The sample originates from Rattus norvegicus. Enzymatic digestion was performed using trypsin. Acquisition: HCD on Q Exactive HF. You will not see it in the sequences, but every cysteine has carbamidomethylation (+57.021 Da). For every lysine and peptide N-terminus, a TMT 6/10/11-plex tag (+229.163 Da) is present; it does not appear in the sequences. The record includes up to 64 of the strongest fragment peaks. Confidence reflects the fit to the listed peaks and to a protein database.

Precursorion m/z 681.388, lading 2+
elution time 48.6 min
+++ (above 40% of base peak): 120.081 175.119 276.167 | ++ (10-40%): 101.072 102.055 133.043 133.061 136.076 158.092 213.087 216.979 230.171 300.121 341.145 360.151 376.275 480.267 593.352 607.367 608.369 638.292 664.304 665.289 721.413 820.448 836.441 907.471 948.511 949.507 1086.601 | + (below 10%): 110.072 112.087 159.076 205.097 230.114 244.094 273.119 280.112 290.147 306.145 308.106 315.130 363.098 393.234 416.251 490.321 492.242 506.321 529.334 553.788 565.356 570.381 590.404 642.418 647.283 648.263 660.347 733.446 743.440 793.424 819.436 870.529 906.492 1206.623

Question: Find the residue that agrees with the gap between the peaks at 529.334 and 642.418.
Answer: Difference 113.084, in line with leucine or isoleucine (L/I) (residue mass 113.084).

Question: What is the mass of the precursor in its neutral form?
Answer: 1360.761 Da, which is the difference m/z − 1.00728 multiplied by 2.

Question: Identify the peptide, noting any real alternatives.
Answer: WLLLDTDTR (secure, 99%)

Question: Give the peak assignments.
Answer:
imm. R-NH3 112.087
y1-NH3 158.092
y1 175.119
cleaved tag 230.171
y2 276.167
b1 416.251
y4 492.242
b2 529.334
b3 642.418
b5 870.529
b7 1086.601

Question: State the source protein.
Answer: Echinoderm microtubule-associated protein-like 2 (Eml2, Q6P6T4), residues 442 to 450.

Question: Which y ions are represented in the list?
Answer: y1, y2 and y4.

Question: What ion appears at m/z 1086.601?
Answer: mz=1086.601; ion=b7; description=the first 7 residues (WLLLDTD), charge 1+